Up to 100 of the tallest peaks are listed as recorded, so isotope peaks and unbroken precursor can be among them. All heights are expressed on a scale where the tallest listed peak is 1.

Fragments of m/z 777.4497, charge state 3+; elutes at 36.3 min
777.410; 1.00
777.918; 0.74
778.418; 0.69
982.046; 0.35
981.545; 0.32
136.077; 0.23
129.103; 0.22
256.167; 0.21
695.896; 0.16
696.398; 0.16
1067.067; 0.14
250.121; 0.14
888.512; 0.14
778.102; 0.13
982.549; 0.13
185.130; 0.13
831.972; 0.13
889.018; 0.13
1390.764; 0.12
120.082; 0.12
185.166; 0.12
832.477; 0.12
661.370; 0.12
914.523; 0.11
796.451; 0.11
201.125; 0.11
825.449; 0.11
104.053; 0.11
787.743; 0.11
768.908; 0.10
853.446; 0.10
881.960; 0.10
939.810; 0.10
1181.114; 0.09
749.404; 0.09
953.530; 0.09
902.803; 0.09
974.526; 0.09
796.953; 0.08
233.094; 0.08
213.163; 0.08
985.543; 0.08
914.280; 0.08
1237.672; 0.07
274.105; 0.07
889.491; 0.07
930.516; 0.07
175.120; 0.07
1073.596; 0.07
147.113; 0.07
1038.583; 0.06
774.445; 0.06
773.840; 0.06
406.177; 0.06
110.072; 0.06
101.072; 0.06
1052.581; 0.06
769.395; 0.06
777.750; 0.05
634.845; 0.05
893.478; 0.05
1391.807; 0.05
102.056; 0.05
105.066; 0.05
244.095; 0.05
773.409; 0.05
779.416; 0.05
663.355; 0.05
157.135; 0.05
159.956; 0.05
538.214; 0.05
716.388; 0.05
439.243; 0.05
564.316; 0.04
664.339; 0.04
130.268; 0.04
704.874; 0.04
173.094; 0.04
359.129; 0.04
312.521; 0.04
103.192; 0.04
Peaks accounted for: imm(E) at 102.056, imm(H) at 110.072, y1-18 at 129.103, y1 at 147.113, a2 at 157.135, b2 at 185.130, y4-17^2+ at 201.125, b3 at 256.167, y15^2+ at 796.451, y15^2+ 13C at 796.953, y16^2+ at 831.972, y16^2+ 13C at 832.477, y17^2+ at 888.512, y17^2+ 13C at 889.018, y19^2+ at 981.545, y19^2+ 13C at 982.046, y19^2+ 13C2 at 982.549, y21^2+ at 1073.596
Potential peptides:
1. LAALGELASGVAHEIRNPLTAVK (0.90)
Mods: none; Molecular formula: C103H176N30O31; Precursor error: +6.6 ppm; Share of listed intensity explained: 25%; Cleavages seen: 7 of 22; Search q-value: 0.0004; From protein: histidine kinase (DEACI_1549, A0A8S0XBT8); Precursor neutral mass: 2329.327 Da

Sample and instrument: The biological material was derived from Acididesulfobacillus acetoxydans. Experimental condition: strain: DSM 29876; material: cells; medium: anoxic basal medium with glycerol and yeast extract; time: mid-exponential phase; treatment: nitrate as electron acceptor (20 mM nitrate). Protease: trypsin. Data were collected with HCD fragmentation on Orbitrap Exploris 480.